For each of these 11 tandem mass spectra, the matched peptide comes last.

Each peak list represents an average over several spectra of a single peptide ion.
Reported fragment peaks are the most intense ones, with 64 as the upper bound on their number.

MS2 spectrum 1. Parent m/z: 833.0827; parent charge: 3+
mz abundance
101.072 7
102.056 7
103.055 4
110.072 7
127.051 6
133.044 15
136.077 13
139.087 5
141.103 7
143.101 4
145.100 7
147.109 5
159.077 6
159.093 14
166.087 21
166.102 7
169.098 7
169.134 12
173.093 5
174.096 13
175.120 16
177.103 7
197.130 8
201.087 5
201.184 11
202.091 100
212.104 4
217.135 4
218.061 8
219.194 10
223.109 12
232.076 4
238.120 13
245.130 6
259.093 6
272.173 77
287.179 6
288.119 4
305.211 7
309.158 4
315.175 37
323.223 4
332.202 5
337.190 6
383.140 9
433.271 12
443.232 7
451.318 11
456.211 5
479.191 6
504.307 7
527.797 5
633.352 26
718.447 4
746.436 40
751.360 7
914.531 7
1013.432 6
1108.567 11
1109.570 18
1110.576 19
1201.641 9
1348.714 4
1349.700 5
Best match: [iTRAQ8plex]-QAELPASAEFINNPVGTAC[Carbamidomethyl]GF
P(correct): 0.99
PTMs: an iTRAQ 8-plex tag on the N-terminus and carbamidomethylation on C19
Calculated monoisotopic mass: 2496.2262 Da
Organism: Escherichia coli
What each peak is:
166.09,y1
223.11,y2
383.14,y3
433.27,b1
504.31,b2
633.35,b3
746.44,b4
914.53,b6
1201.64,b9
1348.71,b10
718.45,a4
101.07,immonium Q
102.06,immonium E
133.04,immonium C(cam)
305.21,cleaved tag
1349.70,b10 iso1

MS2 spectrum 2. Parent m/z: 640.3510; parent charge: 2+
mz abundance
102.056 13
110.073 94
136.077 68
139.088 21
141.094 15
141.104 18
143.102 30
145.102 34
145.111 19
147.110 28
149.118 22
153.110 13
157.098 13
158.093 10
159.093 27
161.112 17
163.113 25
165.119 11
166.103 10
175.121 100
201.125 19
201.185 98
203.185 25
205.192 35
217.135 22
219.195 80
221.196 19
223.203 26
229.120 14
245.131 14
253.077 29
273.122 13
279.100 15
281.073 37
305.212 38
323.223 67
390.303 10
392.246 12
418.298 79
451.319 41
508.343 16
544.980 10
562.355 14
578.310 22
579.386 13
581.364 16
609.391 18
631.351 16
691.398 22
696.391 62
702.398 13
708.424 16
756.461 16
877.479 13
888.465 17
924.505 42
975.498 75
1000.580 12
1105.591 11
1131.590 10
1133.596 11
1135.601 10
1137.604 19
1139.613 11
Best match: [iTRAQ8plex]-SGEIWIDR
P(correct): 0.99
PTMs: an iTRAQ 8-plex tag on the N-terminus
Calculated monoisotopic mass: 1278.6875 Da
Organism: Escherichia coli
What each peak is:
175.12,y1
702.40,y5
888.47,y7
392.25,b1
578.31,b3
691.40,b4
877.48,b5
1105.59,b7
158.09,y1-NH3
273.12,y2-NH3
631.35,precursor-H2O++
102.06,immonium E
159.09,immonium W
305.21,cleaved tag

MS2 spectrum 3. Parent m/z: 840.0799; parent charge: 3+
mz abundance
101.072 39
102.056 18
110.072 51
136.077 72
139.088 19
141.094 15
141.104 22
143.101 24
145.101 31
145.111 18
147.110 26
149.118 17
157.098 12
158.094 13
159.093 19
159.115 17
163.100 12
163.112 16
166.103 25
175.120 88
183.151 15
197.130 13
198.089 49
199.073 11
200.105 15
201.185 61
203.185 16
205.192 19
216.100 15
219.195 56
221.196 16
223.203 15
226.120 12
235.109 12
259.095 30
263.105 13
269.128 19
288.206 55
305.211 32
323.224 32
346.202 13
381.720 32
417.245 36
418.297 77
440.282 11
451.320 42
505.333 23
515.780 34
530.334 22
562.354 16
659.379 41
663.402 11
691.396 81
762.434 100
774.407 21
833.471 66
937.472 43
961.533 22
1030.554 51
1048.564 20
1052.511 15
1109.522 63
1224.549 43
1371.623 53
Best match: [iTRAQ8plex]-LSGEAAQSVFDGDYDEIEIR
P(correct): 0.99
PTMs: an iTRAQ 8-plex tag on the N-terminus
Calculated monoisotopic mass: 2517.2178 Da
Organism: Escherichia coli
What each peak is:
175.12,y1
288.21,y2
417.25,y3
530.33,y4
659.38,y5
774.41,y6
937.47,y7
1052.51,y8
1109.52,y9
1224.55,y10
1371.62,y11
418.30,b1
505.33,b2
562.35,b3
691.40,b4
762.43,b5
833.47,b6
961.53,b7
1048.56,b8
158.09,y1-NH3
1030.55,b8-H2O
663.40,a4
198.09,int(QS-H2O)
200.11,int(AQ)
216.10,int(QS)
235.11,int(FD-CO)
263.11,int(FD)
101.07,immonium Q
102.06,immonium E
136.08,immonium Y
305.21,cleaved tag

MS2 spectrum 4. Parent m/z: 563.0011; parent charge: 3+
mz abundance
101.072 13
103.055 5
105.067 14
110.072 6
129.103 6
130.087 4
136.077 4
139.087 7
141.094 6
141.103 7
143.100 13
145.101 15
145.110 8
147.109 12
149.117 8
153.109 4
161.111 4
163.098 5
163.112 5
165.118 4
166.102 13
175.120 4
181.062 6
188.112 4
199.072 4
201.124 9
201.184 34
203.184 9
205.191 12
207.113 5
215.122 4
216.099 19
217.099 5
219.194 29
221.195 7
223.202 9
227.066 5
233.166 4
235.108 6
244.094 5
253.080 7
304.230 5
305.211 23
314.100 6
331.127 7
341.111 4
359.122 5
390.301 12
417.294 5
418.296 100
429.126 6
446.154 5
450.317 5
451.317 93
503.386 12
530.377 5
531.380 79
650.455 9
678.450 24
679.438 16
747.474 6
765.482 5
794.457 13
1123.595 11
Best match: [iTRAQ8plex]-LLFSQDDIK[iTRAQ8plex]
P(correct): 0.99
PTMs: an iTRAQ 8-plex tag on the N-terminus and an iTRAQ 8-plex tag on K9
Calculated monoisotopic mass: 1685.9813 Da
Organism: Escherichia coli
What each peak is:
451.32,y1
794.46,y4
418.30,b1
531.38,b2
678.45,b3
765.48,b4
1123.60,b7
747.47,b4-H2O
390.30,a1
503.39,a2
650.46,a3
207.11,int(FS-CO)
216.10,int(SQ)
217.10,int(FS-H2O)
235.11,int(FS)
244.09,int(QD)
331.13,int(SQD)
359.12,int(QDD)
446.15,int(SQDD)
101.07,immonium Q
305.21,cleaved tag

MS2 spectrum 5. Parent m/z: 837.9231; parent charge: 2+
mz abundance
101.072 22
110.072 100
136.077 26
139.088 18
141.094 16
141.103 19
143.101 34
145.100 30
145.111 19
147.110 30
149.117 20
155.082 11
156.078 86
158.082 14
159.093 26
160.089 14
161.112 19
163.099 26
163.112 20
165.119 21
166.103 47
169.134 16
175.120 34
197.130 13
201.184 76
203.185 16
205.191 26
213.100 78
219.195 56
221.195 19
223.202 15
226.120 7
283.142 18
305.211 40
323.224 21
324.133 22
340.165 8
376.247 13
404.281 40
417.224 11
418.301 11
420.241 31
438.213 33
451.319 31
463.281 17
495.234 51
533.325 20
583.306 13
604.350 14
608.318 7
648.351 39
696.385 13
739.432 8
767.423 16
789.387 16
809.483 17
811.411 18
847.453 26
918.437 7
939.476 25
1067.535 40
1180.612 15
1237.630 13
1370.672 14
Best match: [iTRAQ8plex]-VEDYQQIGPQGH
P(correct): 0.99
PTMs: an iTRAQ 8-plex tag on the N-terminus
Calculated monoisotopic mass: 1673.8316 Da
Organism: Escherichia coli
What each peak is:
156.08,y1
213.10,y2
438.21,y4
495.23,y5
608.32,y6
404.28,b1
533.33,b2
648.35,b3
811.41,b4
939.48,b5
1067.54,b6
1180.61,b7
1237.63,b8
324.13,y3-NH3
283.14,int(GPQ)
340.17,int(GPQG)
101.07,immonium Q
110.07,immonium H
136.08,immonium Y
305.21,cleaved tag

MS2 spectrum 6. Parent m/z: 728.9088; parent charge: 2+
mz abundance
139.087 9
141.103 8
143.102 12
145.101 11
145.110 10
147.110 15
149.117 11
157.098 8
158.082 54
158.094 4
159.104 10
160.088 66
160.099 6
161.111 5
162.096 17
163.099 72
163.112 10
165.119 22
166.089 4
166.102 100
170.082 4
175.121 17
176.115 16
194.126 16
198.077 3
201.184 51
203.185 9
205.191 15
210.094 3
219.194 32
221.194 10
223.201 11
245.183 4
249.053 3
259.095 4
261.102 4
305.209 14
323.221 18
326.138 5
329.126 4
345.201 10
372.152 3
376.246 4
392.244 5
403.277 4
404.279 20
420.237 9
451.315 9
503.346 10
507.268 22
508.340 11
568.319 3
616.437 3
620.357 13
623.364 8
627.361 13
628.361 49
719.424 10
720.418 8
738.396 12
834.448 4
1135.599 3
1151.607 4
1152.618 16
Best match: [iTRAQ8plex]-SDLVN[Deamidated]DGK[iTRAQ8plex]
P(correct): 0.90
PTMs: an iTRAQ 8-plex tag on the N-terminus, deamidation on N5 and an iTRAQ 8-plex tag on K8
Calculated monoisotopic mass: 1455.8030 Da
Organism: Escherichia coli
What each peak is:
451.32,y1
508.34,y2
623.36,y3
738.40,y4
392.24,b1
507.27,b2
620.36,b3
719.42,b4
834.45,b5
305.21,cleaved tag
720.42,b4 iso1

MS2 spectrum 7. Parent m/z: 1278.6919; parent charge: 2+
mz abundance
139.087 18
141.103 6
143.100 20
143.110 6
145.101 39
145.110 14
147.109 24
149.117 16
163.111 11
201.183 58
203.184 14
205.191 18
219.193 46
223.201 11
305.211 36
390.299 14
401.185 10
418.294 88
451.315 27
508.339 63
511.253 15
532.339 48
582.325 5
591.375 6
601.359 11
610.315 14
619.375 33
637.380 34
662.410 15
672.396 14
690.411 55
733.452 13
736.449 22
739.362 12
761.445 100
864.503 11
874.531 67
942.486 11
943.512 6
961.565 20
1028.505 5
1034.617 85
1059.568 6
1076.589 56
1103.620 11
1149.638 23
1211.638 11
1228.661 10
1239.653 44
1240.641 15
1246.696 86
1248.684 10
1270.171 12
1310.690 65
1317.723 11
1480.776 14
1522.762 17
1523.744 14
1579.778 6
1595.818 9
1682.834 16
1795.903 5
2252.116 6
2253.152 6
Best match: [iTRAQ8plex]-LNSAAISDYAPN[Deamidated]GLQVEGK[iTRAQ8plex]
P(correct): 0.99
PTMs: an iTRAQ 8-plex tag on the N-terminus, deamidation on N12 and an iTRAQ 8-plex tag on K19
Calculated monoisotopic mass: 2555.3693 Da
Organism: Escherichia coli
What each peak is:
451.32,y1
508.34,y2
637.38,y3
736.45,y4
864.50,y5
1034.62,y7
1149.64,y8
1246.70,y9
1317.72,y10
1480.78,y11
1595.82,y12
1682.83,y13
1795.90,y14
418.29,b1
532.34,b2
619.38,b3
690.41,b4
761.45,b5
874.53,b6
961.57,b7
1076.59,b8
1239.65,b9
1310.69,b10
1522.76,b12
1579.78,b13
1228.66,y9-H2O
601.36,b3-H2O
672.40,b4-H2O
1059.57,b8-NH3
390.30,a1
591.38,a3
662.41,a4
733.45,a5
1270.17,precursor-NH3++
511.25,int(PN[Deamidated]GLQ)
610.32,int(PN[Deamidated]GLQV)
305.21,cleaved tag
1240.64,b9 iso1
1523.74,b12 iso1

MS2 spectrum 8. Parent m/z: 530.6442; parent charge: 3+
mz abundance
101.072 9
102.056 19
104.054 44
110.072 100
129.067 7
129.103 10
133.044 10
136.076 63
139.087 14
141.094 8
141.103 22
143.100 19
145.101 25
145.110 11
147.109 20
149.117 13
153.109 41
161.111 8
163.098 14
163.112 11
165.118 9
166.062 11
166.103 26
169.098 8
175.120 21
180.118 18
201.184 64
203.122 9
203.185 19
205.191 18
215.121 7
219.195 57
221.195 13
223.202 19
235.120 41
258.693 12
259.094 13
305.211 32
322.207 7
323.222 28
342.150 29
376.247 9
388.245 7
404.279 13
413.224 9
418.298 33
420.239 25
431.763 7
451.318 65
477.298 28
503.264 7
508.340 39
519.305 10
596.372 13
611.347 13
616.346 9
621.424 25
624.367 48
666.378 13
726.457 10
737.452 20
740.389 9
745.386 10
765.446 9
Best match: [iTRAQ8plex]-TAFILEC[Carbamidomethyl]K[iTRAQ8plex]
P(correct): 0.90
PTMs: an iTRAQ 8-plex tag on the N-terminus, carbamidomethylation on C7 and an iTRAQ 8-plex tag on K8
Calculated monoisotopic mass: 1588.9108 Da
Organism: Escherichia coli
What each peak is:
451.32,y1
611.35,y2
740.39,y3
477.30,b2
624.37,b3
737.45,b4
596.37,a3
102.06,immonium E
133.04,immonium C(cam)
305.21,cleaved tag

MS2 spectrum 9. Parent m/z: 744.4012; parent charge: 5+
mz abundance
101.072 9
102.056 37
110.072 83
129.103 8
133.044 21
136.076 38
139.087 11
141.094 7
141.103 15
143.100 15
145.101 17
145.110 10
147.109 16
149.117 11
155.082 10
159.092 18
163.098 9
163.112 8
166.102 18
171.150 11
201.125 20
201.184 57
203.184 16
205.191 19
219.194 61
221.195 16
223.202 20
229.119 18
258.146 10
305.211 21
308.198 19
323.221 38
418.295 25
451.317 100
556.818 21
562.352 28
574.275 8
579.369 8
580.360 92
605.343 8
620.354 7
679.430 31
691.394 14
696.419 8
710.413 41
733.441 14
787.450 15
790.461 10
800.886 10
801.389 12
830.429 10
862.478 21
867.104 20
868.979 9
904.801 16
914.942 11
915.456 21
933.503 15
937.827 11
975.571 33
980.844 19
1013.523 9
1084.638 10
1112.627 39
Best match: [iTRAQ8plex]-LTVDELHPPIPGYEC[Carbamidomethyl]PPNHQLVEVVEK[iTRAQ8plex]
P(correct): 0.99
PTMs: an iTRAQ 8-plex tag on the N-terminus, carbamidomethylation on C15 and an iTRAQ 8-plex tag on K27
Calculated monoisotopic mass: 3716.9697 Da
Organism: Escherichia coli
What each peak is:
451.32,y1
580.36,y2
679.43,y3
418.30,b1
733.44,b4
862.48,b5
975.57,b6
1112.63,b7
556.82,b7++
605.34,b8++
710.41,b10++
787.45,b12++
868.98,b13++
933.50,b14++
1013.52,b15++
867.10,b20+++
904.80,b21+++
937.83,b22+++
980.84,b23+++
562.35,y2-H2O
1084.64,a7
155.08,int(PG)
201.13,int(TV)
229.12,int(VE)
308.20,int(PPI)
574.28,int(PPNHQ)
101.07,immonium Q
102.06,immonium E
110.07,immonium H
133.04,immonium C(cam)
136.08,immonium Y
305.21,cleaved tag

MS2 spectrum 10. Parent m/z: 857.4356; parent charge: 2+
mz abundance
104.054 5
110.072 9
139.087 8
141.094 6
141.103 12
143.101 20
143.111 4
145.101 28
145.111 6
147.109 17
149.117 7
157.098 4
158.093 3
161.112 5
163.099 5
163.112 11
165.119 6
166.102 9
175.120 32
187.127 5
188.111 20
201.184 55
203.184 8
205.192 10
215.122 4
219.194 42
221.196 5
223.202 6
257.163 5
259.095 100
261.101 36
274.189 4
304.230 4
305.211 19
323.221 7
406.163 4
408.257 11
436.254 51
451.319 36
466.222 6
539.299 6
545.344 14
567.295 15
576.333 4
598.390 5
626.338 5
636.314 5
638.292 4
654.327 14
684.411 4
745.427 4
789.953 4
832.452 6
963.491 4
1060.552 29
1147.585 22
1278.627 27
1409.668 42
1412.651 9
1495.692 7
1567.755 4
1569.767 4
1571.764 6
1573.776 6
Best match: [iTRAQ8plex]-MMSPMSAEATVVR
P(correct): 0.99
PTMs: an iTRAQ 8-plex tag on the N-terminus
Calculated monoisotopic mass: 1712.8566 Da
Organism: Escherichia coli
What each peak is:
175.12,y1
274.19,y2
545.34,y5
745.43,y7
832.45,y8
963.49,y9
1060.55,y10
1147.59,y11
1278.63,y12
436.25,b1
567.30,b2
654.33,b3
158.09,y1-NH3
257.16,y2-NH3
636.31,b3-H2O
408.26,a1
539.30,a2
626.34,a3
104.05,immonium M
305.21,cleaved tag

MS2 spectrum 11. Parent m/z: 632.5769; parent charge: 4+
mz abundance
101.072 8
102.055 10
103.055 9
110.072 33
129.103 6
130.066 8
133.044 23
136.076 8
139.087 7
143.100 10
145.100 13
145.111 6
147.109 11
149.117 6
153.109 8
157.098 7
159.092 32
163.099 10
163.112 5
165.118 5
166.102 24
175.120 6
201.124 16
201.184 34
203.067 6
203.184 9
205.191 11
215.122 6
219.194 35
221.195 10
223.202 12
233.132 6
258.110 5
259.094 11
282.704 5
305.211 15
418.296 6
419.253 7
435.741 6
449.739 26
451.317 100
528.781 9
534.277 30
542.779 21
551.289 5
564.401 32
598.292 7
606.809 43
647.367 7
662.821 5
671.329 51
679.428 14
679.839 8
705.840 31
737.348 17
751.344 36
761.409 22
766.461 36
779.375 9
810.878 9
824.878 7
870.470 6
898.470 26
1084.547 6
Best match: [iTRAQ8plex]-NDINHWQEC[Carbamidomethyl]FISDLK[iTRAQ8plex]
P(correct): 0.99
PTMs: an iTRAQ 8-plex tag on the N-terminus, carbamidomethylation on C9 and an iTRAQ 8-plex tag on K15
Calculated monoisotopic mass: 2526.2787 Da
Organism: Escherichia coli
What each peak is:
451.32,y1
564.40,y2
282.70,y2++
679.43,y3
766.46,y4
419.25,b1
534.28,b2
647.37,b3
761.41,b4
898.47,b5
449.74,b5++
1084.55,b6
542.78,b6++
606.81,b7++
671.33,b8++
751.34,b9++
824.88,b10++
598.29,b7-NH3++
662.82,b8-NH3++
870.47,a5
201.12,int(IS)
203.07,int(SD)
258.11,int(QE)
101.07,immonium Q
102.06,immonium E
110.07,immonium H
133.04,immonium C(cam)
159.09,immonium W
305.21,cleaved tag

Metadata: The sample was sourced from Escherichia coli. The fragments were produced by HCD.